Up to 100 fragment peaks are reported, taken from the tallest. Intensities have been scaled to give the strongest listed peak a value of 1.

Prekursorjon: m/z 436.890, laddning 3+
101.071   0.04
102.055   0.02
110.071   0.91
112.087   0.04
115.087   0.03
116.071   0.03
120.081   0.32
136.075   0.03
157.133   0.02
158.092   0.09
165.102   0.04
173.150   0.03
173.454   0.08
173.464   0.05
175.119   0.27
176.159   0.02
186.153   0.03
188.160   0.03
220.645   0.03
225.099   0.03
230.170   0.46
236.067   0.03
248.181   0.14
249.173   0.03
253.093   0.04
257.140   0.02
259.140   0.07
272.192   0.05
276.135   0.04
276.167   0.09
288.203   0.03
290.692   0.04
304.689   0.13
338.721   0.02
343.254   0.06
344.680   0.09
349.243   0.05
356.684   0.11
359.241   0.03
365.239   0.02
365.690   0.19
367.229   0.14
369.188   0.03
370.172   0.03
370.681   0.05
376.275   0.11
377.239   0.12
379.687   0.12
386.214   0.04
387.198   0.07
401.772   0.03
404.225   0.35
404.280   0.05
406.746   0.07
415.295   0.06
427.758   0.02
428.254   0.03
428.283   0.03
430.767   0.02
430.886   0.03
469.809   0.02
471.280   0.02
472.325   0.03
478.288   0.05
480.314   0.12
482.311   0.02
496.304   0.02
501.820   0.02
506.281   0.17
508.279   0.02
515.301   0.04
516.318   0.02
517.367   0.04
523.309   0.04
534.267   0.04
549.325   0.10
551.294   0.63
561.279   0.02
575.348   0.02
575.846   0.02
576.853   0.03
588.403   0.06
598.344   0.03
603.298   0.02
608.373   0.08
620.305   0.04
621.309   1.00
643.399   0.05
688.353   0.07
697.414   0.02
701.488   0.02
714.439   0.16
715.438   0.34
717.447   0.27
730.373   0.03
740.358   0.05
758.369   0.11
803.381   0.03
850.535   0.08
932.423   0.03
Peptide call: (tmt)-FEN(deam)HFQTR - secure, 99%
Elemental formula: C56[13C]4H86N15[15N]O17
Calculated mass: 1307.6461 Da
Intensity explained: 60%
Taxon: Homo sapiens
Stretches of unproven order: none
Peak labels:
y1	175.12
y2	276.17
y3	404.23
y4	551.29
y5	688.35
y5(2+)	344.68
y6	803.38
y7	932.42
b1	377.24
b2	506.28
b3	621.31
b4	758.37
b4(2+)	379.69
y1-NH3	158.09
y2-NH3	259.14
y3-H2O	386.21
y3-NH3	387.20
y4-NH3	534.27
b3-H2O	603.30
b4-H2O	740.36
b4-H2O(2+)	370.68
a1	349.24
a2	478.29
a4	730.37
parent-H2O(3+)	430.89
internal N(deam)H-CO	225.10
internal N(deam)H	253.09
internal FQ	276.14
immonium Q	101.07
immonium E	102.06
immonium H	110.07
immonium R-NH3	112.09
immonium F	120.08
tag ion	230.17

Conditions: In terms of species, the sample is from Homo sapiens. Experimental condition: material: sperm from semen; clinical group: normal. Proteins were subjected to digestion with trypsin. Fragment spectra were generated by HCD and measured on Orbitrap Fusion.